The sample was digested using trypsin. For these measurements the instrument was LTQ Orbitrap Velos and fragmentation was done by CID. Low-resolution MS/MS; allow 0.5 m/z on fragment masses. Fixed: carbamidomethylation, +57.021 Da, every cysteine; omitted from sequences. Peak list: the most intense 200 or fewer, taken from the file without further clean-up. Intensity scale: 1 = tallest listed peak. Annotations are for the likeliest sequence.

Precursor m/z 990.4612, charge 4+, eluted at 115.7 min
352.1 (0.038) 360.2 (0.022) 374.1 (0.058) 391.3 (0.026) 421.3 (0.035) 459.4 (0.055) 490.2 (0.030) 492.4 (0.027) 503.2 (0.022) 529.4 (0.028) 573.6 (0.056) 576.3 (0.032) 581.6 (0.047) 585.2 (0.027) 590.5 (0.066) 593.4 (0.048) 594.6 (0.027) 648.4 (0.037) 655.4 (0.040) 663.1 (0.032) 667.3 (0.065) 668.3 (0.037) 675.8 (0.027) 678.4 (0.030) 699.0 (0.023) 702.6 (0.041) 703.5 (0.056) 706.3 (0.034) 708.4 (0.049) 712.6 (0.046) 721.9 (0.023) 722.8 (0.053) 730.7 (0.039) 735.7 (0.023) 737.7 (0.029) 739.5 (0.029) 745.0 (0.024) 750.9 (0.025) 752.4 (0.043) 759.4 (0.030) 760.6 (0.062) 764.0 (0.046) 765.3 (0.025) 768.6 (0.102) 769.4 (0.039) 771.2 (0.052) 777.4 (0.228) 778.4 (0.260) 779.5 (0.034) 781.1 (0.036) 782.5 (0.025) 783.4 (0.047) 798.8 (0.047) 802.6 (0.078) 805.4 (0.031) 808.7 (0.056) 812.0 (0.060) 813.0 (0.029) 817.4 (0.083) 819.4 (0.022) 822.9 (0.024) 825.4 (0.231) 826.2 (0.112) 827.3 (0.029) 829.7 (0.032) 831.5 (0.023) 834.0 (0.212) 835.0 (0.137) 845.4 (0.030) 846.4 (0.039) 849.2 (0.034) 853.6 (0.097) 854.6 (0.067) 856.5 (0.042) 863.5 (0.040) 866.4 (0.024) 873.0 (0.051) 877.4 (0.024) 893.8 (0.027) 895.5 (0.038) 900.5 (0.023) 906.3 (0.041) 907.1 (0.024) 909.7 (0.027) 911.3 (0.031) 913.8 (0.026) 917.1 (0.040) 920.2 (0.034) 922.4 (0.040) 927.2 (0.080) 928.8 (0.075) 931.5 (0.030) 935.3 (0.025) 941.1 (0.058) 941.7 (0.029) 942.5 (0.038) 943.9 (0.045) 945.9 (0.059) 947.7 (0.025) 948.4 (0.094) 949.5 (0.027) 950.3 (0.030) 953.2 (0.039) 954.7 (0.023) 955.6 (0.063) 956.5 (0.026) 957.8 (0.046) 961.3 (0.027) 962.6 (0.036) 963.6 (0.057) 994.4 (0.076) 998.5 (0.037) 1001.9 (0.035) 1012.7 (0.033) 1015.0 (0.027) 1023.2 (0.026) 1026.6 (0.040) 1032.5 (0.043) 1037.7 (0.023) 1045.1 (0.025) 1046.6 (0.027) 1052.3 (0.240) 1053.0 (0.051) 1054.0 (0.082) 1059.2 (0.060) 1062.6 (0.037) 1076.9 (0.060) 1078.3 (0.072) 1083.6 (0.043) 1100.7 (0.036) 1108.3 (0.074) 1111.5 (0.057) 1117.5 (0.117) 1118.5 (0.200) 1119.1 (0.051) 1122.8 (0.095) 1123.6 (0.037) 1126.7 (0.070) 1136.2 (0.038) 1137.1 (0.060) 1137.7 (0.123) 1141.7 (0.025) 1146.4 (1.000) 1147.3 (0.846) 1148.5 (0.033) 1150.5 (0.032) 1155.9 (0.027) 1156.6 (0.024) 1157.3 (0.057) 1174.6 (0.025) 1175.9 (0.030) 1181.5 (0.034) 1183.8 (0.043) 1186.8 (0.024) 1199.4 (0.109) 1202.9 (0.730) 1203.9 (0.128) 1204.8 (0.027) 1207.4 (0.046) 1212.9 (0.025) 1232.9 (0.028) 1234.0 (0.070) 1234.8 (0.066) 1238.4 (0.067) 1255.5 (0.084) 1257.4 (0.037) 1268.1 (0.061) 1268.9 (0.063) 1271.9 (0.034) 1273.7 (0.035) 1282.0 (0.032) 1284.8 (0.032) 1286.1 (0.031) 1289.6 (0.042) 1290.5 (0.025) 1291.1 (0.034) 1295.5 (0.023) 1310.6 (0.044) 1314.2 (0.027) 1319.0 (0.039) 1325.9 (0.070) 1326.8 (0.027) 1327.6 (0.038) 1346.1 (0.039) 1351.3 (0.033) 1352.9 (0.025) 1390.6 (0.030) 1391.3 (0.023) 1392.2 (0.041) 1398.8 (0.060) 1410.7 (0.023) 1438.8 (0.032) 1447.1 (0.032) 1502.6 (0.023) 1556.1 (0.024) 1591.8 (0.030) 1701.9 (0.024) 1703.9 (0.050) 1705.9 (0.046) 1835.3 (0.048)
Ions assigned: 1052.3: y18^2, 1117.5: y19^2 +M, 1146.4: y20^2 +G, 1202.9: y21^2 +I, 1122.8: y30^3, 1199.4: y32^3 +QT, 777.4: b7, 994.4: b9 +GC, 778.4: b14^2, 817.4: b8-NH3
Shortlist:
1) HLIQTPSGCGEQ(deam)N(deam)MIGMTPTVIAVHYLDSTDQWEK 85%
PTMs: deamidation on Q12 and deamidation on N13 | Formula: C171H264N44O58S3 | Calculated monoisotopic mass: 3957.8223 Da | Mass error: -1.7 ppm | Backbone bonds with an ion: 8 of 34 | Protein's organism: Bos taurus | Stretches of unproven order: H1-I3, Q4-T5, P6-S7, G8-C9, G10-M14, T18-K35